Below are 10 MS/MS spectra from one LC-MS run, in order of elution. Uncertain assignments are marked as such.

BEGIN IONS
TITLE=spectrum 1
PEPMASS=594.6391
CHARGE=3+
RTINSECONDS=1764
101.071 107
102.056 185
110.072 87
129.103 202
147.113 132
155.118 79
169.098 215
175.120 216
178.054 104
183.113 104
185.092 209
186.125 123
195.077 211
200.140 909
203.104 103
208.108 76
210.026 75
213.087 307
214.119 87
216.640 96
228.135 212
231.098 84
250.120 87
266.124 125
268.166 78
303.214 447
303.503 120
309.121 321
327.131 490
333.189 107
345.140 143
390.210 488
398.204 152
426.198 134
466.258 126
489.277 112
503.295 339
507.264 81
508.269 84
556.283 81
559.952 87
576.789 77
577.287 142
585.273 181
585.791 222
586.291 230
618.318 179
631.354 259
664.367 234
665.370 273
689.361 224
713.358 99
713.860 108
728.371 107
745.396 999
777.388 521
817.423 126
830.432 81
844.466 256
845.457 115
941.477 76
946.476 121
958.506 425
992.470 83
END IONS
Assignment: NIGAHLQTEQAEADKR at M+1 [0.99]
Bonds covered: 9 of 15
Stretches of unproven order: N1-I2, G3-A4, H5-T8, A13-D14
Identified fragments: a2 = 200.140; y14²⁺ = 777.388; y2 = 303.214; y6 = 689.361; y1 = 175.120; b2 = 228.135; immonium E = 102.056; y5 = 618.318; y7 = 817.423; GAH internal = 266.124; y8 = 946.476; y4 = 489.277; y12²⁺ isotope = 713.860; immonium Q = 101.071; y12²⁺ = 713.358; immonium H = 110.072

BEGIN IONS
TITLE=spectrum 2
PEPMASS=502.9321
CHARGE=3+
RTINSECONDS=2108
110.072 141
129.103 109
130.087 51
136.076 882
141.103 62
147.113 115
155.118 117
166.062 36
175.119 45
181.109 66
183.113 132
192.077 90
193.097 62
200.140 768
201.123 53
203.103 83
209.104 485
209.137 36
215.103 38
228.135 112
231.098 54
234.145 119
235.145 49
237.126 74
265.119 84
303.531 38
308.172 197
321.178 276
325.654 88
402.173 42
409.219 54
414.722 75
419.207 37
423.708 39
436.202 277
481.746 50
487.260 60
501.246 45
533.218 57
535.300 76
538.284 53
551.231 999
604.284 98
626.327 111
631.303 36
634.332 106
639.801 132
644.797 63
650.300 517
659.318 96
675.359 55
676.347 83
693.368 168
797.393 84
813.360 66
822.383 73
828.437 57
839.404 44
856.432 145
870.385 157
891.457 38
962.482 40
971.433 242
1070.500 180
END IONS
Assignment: TESIIAGSVC[+57.0215]ANKR at M+1 [0.45]
Identified fragments: a2 = 203.103; b2 = 231.098; y10²⁺ = 538.284; y9²⁺ = 481.746; y1 = 175.119; y9 = 962.482; y8 = 891.457; y5-NH3 = 631.303

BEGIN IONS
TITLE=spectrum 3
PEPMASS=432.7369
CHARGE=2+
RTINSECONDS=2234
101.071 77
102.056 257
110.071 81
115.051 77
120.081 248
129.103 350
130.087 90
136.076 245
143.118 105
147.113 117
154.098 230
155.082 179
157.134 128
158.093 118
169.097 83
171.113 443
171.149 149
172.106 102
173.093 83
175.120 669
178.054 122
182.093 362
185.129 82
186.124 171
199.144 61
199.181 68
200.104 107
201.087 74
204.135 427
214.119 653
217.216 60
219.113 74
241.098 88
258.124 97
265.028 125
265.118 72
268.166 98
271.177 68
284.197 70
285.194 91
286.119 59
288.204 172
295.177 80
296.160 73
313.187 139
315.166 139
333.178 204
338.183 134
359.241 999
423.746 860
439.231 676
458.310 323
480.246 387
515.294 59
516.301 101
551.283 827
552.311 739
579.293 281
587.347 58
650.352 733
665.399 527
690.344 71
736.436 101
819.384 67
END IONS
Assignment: GGVVAFEGK at M+1 [0.99]
Bonds covered: 7 of 8
Stretches of unproven order: none
Identified fragments: y5 = 551.283; y6 = 650.352; b3 = 214.119; y2 = 204.135; y4 = 480.246; y1-H2O = 129.103; immonium E = 102.056; immonium F = 120.081; y3 = 333.178; a3 = 186.124; y3-H2O = 315.166; b4 = 313.187; y1 = 147.113; a4 = 285.194; y1-NH3 = 130.087; b4-H2O = 295.177; b2 = 115.051

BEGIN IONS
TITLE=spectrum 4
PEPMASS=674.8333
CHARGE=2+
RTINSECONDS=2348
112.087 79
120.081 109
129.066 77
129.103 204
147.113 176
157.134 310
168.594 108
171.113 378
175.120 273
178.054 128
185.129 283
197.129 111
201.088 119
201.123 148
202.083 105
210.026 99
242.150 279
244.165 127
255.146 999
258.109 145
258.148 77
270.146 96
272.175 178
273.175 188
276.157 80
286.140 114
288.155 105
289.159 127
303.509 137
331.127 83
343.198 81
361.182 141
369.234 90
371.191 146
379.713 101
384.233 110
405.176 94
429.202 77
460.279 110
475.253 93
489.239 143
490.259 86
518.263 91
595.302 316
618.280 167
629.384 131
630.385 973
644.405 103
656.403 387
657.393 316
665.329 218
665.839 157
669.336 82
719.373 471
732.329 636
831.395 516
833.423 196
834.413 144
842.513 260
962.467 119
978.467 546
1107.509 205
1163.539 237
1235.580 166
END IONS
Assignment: LASNENPFGSSPK at M+1 [0.99]
Bonds covered: 7 of 12
Stretches of unproven order: L1-A2, S3-N4, P7-F8, G9-S11
Identified fragments: y7 = 719.373; a2 = 157.134; b2 = 185.129; y11 = 1163.539; precursor-H2O²⁺ = 665.329; y1-H2O = 129.103; y8 = 833.423; y1 = 147.113; y2 = 244.165; y9 = 962.467; immonium F = 120.081; y5 = 475.253

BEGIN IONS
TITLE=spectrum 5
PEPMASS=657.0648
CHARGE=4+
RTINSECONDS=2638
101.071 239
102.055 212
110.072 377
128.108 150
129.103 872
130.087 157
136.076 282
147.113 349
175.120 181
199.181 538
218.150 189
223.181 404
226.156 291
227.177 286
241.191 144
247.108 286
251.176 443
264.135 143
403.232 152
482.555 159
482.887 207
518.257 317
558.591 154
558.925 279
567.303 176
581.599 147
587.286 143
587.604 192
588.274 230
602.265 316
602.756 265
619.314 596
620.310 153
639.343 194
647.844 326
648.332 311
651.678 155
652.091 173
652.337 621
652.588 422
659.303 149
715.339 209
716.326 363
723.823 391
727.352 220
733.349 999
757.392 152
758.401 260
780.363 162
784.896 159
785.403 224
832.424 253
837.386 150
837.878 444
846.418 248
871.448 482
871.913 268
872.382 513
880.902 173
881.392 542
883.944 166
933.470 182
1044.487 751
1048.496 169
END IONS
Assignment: QYETDHPNVHIELDSLNTDQQK at M+1 [0.85]
Bonds covered: 7 of 21
Stretches of unproven order: Q1-L13, S15-L16
Identified fragments: y6 = 733.349; y1-H2O = 129.103; y5 = 619.314; b15-NH3²⁺ = 881.392; b14-NH3²⁺ = 837.878; b12-NH3²⁺ = 723.823; immonium H = 110.072; y6-NH3 = 716.326; y1 = 147.113; y4 = 518.257; b10-H2O²⁺ = 602.265; immonium Y = 136.076; b10-NH3²⁺ = 602.756; a1 = 101.071; immonium E = 102.055; y6-H2O = 715.339; y8 = 933.470; b15-H2O²⁺ = 880.902; y9 = 1048.496; b13-NH3²⁺ = 780.363; y1-NH3 = 130.087; y3 = 403.232; b14-H2O²⁺ = 837.386; b11-NH3²⁺ = 659.303; a2 = 264.135

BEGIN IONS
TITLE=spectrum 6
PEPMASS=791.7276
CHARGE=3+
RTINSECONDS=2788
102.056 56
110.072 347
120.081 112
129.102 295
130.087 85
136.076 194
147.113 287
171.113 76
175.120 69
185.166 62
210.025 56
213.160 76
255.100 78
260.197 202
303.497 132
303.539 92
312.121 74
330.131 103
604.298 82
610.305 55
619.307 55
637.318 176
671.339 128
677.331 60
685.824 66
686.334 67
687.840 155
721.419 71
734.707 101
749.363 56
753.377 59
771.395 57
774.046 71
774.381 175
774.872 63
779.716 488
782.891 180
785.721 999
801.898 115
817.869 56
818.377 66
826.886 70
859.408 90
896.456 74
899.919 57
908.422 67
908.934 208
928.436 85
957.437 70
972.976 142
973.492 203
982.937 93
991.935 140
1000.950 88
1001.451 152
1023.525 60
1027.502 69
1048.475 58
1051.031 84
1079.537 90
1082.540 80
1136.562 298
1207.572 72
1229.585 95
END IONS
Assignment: [+42.0106]-ETGVKVDVETHGGGEDYNALLK [0.75]
Identified fragments: precursor-H2O³⁺ = 785.721; immonium H = 110.072; y11 = 1136.562; y1-H2O = 129.102; y1 = 147.113; y17²⁺ = 908.934; y2 = 260.197; immonium Y = 136.076; y12²⁺ = 637.318; y13²⁺ = 687.840; b19²⁺ isotope = 1001.451; y18²⁺ = 972.976; b19-H2O²⁺ = 991.935; y15²⁺ = 801.898; b3 = 330.131; y21³⁺ = 734.707; y10 = 1079.537; y16²⁺ = 859.408; b19²⁺ = 1000.950; y1-NH3 = 130.087; y20²⁺ = 1051.031; b10-H2O = 1082.540; b2-H2O = 255.100; b3-H2O = 312.121; y6 = 721.419; b16²⁺ = 826.886; b17²⁺ = 908.422; b16-H2O²⁺ isotope = 818.377; b7-H2O = 753.377; b20-H2O²⁺ = 1048.475; y17-H2O²⁺ = 899.919; b7 = 771.395; b16-H2O²⁺ = 817.869; immonium E = 102.056; b11-H2O²⁺ = 610.305; b11²⁺ = 619.307

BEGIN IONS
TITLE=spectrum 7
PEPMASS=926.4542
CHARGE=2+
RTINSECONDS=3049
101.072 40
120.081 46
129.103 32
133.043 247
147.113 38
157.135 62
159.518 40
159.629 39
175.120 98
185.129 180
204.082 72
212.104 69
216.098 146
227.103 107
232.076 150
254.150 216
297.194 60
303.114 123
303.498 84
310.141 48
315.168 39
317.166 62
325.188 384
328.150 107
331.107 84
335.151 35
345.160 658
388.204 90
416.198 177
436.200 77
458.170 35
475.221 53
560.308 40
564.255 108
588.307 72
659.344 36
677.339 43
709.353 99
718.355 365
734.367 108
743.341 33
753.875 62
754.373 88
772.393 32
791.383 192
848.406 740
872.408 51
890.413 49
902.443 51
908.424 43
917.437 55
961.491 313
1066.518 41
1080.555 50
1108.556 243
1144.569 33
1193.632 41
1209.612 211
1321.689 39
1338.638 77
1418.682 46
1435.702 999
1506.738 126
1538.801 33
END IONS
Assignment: IAC[+57.0215]APETFLGGGIQTC[+57.0215]R at M+1 [0.99]
Bonds covered: 15 of 16
Stretches of unproven order: I1-A2
Identified fragments: y13 = 1435.702; y8 = 848.406; b3 = 345.160; y13²⁺ = 718.355; y9 = 961.491; immonium C(cam) = 133.043; y10 = 1108.556; y11 = 1209.612; y7 = 791.383; b2 = 185.129; b4 = 416.198; AC[+57.0215] internal = 232.076; y14 = 1506.738; AC[+57.0215]A internal = 303.114; y4 = 564.255; y6 = 734.367; PET internal = 328.150; PE internal = 227.103; y13-H2O²⁺ = 709.353; y1 = 175.120; a4 = 388.204; y14²⁺ isotope = 754.373; y3 = 436.200; y12 = 1338.638; AC[+57.0215]-CO internal = 204.082; PETFL internal = 588.307; a2 = 157.135; y14²⁺ = 753.875; a3 = 317.166; precursor-NH3²⁺ = 917.437; PETF internal = 475.221; b8-H2O = 872.408; b8 = 890.413; PET-H2O internal = 310.141; immonium F = 120.081; y13-NH3 = 1418.682; y5 = 677.339; immonium Q = 101.072; y2 = 335.151; C[+57.0215]APE internal = 458.170; b7 = 743.341

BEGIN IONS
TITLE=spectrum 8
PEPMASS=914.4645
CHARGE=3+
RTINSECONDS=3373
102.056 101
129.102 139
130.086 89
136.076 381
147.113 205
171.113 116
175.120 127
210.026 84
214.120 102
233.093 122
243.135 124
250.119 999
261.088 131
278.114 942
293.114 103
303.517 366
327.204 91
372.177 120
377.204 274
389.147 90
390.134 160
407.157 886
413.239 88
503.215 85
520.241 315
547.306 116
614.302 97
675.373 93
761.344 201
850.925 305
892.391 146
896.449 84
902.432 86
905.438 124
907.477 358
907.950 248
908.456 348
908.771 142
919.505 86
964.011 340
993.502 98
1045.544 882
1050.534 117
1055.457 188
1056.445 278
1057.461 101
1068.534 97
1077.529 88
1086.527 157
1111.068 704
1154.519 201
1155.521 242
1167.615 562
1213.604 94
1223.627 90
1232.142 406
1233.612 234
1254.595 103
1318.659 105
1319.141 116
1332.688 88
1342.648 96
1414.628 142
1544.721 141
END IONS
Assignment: NYELMYIIRPDVDQESVQAVTEK at M+1 [0.99]
Bonds covered: 14 of 22
Stretches of unproven order: N1-Y2, P10-D11, D13-V17, A19-V20, T21-E22
Identified fragments: a2 = 250.119; b2 = 278.114; b3 = 407.157; y18²⁺ = 1045.544; y19²⁺ = 1111.068; y20²⁺ = 1167.615; y21²⁺ = 1232.142; immonium Y = 136.076; y16²⁺ = 907.477; precursor-NH3³⁺ = 908.456; y17²⁺ = 964.011; b4 = 520.241; y15²⁺ = 850.925; y3 = 377.204; y11 = 1233.612; y1 = 147.113; b3-NH3 = 390.134; y14 = 1544.721; y1-H2O = 129.102; b2-NH3 = 261.088; EL internal = 243.135; AV internal = 171.113; y5 = 547.306; YE internal = 293.114; immonium E = 102.056; y6 = 675.373; b3-H2O = 389.147; y21-NH3²⁺ = 1223.627; y1-NH3 = 130.086; y12 = 1332.688; b4-NH3 = 503.215

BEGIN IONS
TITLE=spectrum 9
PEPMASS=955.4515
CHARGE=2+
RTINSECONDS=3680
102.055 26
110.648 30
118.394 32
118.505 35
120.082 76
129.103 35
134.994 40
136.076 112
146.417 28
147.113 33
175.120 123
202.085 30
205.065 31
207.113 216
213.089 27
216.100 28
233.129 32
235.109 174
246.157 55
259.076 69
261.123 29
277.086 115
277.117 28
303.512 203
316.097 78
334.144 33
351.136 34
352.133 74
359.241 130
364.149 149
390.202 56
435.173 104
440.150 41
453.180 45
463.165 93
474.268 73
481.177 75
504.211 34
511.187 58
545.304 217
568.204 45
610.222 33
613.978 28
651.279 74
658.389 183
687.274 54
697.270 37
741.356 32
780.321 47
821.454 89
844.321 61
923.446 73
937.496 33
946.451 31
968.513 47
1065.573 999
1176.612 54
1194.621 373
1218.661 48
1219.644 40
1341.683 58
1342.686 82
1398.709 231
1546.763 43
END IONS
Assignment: AYEM[+15.9949]GFEPFYIADLAR at M+1 [0.99]
Bonds covered: 14 of 15
Stretches of unproven order: A1-Y2
Identified fragments: y9 = 1065.573; y10 = 1194.621; y12 = 1398.709; y5 = 545.304; a2 = 207.113; y6 = 658.389; b2 = 235.109; b3 = 364.149; y3 = 359.241; y1 = 175.120; EM[+15.9949] internal = 277.086; immonium Y = 136.076; y7 = 821.454; y11 isotope = 1342.686; immonium F = 120.082; EM[+15.9949]GF internal = 481.177; b6-CH4SO = 651.279; M[+15.9949]GF internal = 352.133; y4 = 474.268; EM[+15.9949]-H2O internal = 259.076; b7 = 844.321; y11 = 1341.683; b4 = 511.187; y2 = 246.157; y10-H2O = 1176.612; b7-CH4SO = 780.321; y8 = 968.513; b5 = 568.204; YEM[+15.9949] internal = 440.150; b6-H2O = 697.270; b5-CH4SO = 504.211; M[+15.9949]G internal = 205.065; FE internal = 277.117; immonium E = 102.055

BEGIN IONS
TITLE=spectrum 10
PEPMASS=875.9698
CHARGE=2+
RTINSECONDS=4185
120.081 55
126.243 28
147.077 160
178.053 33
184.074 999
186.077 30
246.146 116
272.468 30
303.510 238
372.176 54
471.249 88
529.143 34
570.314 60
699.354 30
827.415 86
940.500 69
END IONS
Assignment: [+42.0106]-LTDVVEQIFGTFIVQ [0.85]
Mass error: +3.5 ppm
Bonds covered: 8 of 14
Stretches of unproven order: L1-D3, F9-I13
Identified fragments: y1 = 147.077; y2 = 246.146; b4 = 471.249; b7 = 827.415; b8 = 940.500; b5 = 570.314; immonium F = 120.081; b3 = 372.176; b6 = 699.354

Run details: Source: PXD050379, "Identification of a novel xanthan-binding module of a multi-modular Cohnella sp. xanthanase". The sample was obtained from Cohnella sp. Experimental condition: strain: 56 VKM B-36720; genome: JAZDQE000000000; material: culture supernatant (secretome); extract: in-gel tryptic digest. The peptides result from digestion with trypsin. The fragmentation method was HCD, and the measurements were made on Q Exactive HF.